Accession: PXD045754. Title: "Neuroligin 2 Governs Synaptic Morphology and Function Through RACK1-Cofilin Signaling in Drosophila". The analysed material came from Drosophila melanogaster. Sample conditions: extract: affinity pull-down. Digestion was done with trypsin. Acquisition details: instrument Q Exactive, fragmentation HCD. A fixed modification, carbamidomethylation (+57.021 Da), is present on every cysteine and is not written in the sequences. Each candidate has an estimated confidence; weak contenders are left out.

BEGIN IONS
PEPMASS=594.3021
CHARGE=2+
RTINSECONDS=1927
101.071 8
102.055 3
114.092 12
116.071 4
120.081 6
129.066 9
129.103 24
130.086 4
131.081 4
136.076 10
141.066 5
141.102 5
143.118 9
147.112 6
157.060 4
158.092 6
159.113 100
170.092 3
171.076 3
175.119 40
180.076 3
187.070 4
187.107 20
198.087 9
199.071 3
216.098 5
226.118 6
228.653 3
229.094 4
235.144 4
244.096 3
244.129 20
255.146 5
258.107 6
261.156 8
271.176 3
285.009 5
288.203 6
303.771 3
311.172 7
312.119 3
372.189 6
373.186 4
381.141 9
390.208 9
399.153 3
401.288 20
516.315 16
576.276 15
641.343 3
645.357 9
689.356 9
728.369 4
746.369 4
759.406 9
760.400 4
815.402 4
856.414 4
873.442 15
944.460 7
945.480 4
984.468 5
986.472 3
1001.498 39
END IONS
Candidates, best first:
#1 SVGANNEDLIR, probability 99%
Formula: C48H82N16O19; Error: -3.8 ppm; Cleavages seen: 9 of 10; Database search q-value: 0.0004; Source protein: Protein-L-isoaspartate(D-aspartate) O-methyltransferase (Pcmt, Q27869); Location: 5-15; Species: Drosophila melanogaster; Observed mass: 1186.590 Da; Residues the ladder does not order: S1-V2
Peak annotations:
internal GA-28: 101.071
imm. E: 102.055
internal GA: 129.066
y1-17: 158.092
a2: 159.113
y1: 175.119
b2: 187.107
b3-18: 226.118
internal NN: 229.094
b3: 244.129
y2-17: 271.176
y2: 288.203
y3: 401.288
y4: 516.315
y5: 645.357
y6: 759.406
y7-17: 856.414
y7: 873.442
y9-17: 984.468
y9: 1001.498